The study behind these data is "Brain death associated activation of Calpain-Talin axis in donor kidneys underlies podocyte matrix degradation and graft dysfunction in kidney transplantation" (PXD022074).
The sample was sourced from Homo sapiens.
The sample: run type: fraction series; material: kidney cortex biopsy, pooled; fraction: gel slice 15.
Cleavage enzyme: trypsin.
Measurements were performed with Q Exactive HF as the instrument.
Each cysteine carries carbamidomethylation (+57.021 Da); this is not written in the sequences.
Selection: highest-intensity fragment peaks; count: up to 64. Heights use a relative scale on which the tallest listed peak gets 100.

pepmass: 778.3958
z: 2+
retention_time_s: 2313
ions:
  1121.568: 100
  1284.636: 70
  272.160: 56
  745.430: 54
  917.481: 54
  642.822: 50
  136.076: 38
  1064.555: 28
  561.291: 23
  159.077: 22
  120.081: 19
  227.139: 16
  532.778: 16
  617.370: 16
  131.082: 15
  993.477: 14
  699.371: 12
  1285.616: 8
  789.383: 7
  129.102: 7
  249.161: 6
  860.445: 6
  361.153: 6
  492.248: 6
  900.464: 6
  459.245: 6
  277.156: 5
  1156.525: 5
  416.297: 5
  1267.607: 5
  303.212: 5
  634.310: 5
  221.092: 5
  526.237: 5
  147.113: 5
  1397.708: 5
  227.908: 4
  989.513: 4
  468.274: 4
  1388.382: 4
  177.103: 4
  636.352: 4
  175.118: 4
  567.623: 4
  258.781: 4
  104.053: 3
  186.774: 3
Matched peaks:
- y10, 1121.568
- y11, 1284.636
- b3, 272.160
- y6, 745.430
- y8, 917.481
- y11++, 642.822
- Imm-Y, 136.076
- y9, 1064.555
- y10++, 561.291
- b2, 159.077
- Imm-F, 120.081
- y9++, 532.778
- y5, 617.370
- a2, 131.082
- y12++, 699.371
- y1-H2O, 129.102
- int. IY-CO, 249.161
- y7, 860.445
- b5, 492.248
- y8-NH3, 900.464
- y8++, 459.245
- int. IY, 277.156
- y3, 416.297
- y11-NH3, 1267.607
- y2, 303.212
- y11-NH3++, 634.310
- int. YG, 221.092
- y1, 147.113
- y12, 1397.708
Plausible peptides:
  SAIYGFGDQSNLRK [very high, 99%]
Elemental formula: C68H106N20O22 | Bond coverage: 11 of 13 | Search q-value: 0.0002 | From protein: Saccharopine dehydrogenase-like oxidoreductase (SCCPDH, Q8NBX0) | Protein positions: 199-212 | Stretches of unproven order: S1-A2, S10-N11